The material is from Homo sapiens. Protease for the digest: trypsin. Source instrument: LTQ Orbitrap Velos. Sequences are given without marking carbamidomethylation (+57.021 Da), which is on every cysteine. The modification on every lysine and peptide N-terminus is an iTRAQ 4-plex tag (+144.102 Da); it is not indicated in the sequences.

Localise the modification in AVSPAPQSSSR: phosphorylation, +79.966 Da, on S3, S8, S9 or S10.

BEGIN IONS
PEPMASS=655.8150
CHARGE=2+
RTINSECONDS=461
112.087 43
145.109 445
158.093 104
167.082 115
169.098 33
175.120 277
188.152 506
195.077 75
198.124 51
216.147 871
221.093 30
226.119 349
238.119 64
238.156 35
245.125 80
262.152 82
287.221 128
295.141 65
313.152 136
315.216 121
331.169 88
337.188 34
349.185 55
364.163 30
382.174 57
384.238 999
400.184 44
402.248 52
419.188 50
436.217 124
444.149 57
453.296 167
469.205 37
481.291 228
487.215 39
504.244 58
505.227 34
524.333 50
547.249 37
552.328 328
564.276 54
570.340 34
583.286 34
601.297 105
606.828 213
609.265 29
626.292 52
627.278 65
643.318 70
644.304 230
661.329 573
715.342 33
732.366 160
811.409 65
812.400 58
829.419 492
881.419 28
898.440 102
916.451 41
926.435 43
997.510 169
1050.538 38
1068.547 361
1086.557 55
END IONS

What is seen for y6 at 661.329, y7 at 732.366 and y8 at 829.419 fits S3 and does not fit S8. S3, not S9, is consistent with y6 at 661.329, y7 at 732.366 and y8 at 829.419. S3 fits y6 at 661.329, y7 at 732.366 and y8 at 829.419; the alternative, S10, fails to. The modification is placed on S3, which gives AVS[Phospho]PAPQSSSR.

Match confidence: very high, 99%
Fragment ions: b3-98 (384.238); b1 (216.147); y6 (661.329); a1 (188.152); y8 (829.419); whole tag (145.109); int(PQ) (226.119); b5-98 (552.328); y1 (175.120); y6-17 (644.304); b4-98 (481.291); precursor-98^2 (606.828); y10-98 (997.510); y7 (732.366); int(PQS) (313.152); a2 (287.221); y4 (436.217); b2 (315.216); y1-17 (158.093); y9-98 (898.440); y6^2 (331.169); y2 (262.152); y2-17 (245.125); y6-18 (643.318); y8-18 (811.409); int(PQS-18) (295.141); y8-17 (812.400); y3 (349.185); y5 (564.276); int(PQ-28) (198.124); y4-17 (419.188); int(PQSS) (400.184); imm R-17 (112.087); int(PQSSS) (487.215); y5-17 (547.249); int(PA) (169.098); y7-17 (715.342)